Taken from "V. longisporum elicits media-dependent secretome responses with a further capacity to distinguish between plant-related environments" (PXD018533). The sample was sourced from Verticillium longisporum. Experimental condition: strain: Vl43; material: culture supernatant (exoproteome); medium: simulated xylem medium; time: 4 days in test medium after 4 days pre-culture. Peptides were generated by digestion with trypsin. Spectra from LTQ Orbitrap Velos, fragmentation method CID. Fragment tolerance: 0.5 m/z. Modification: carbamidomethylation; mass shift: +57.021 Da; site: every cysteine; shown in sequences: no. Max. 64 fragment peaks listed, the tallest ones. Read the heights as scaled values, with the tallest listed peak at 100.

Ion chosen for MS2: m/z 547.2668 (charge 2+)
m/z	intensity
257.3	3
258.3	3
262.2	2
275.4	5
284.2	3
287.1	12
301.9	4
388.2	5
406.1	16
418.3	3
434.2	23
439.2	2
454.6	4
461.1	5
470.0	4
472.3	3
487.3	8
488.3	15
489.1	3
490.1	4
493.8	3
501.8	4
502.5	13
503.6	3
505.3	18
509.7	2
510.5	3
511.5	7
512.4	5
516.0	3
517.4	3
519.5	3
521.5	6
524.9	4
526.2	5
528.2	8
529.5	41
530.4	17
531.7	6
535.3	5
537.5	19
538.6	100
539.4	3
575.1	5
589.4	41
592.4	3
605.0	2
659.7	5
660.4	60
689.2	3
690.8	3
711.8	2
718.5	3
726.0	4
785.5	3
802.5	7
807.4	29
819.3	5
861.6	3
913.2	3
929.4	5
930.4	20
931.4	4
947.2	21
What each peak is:
  257.3 y2-H2O
  275.4 y2
  287.1 b3
  388.2 y3
  406.1 a4
  434.2 b4
  487.3 b5-H2O
  488.3 b5-NH3
  489.1 b5-NH3 M+1
  502.5 y4
  503.6 y4 M+1
  505.3 b5
  538.6 parent-H2O^2
  589.4 y5
  592.4 b6
  660.4 y6
  802.5 b8-NH3
  807.4 y7
  819.3 b8
  929.4 b9-H2O
  930.4 b9-NH3
  931.4 b9-NH3 M+1
  947.2 b9
Matches:
1) DGNFASNLQK - confident, 99%
Modifications: none
Molecular formula: C46H72N14O17
Calculated monoisotopic mass: 1092.5200 Da
Precursor mass error: -0.9 ppm
Matched intensity: 65%
Backbone bonds with an ion: 7 of 9
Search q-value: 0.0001
Measured neutral mass: 1092.519 Da
Order taken from the database: D1-N3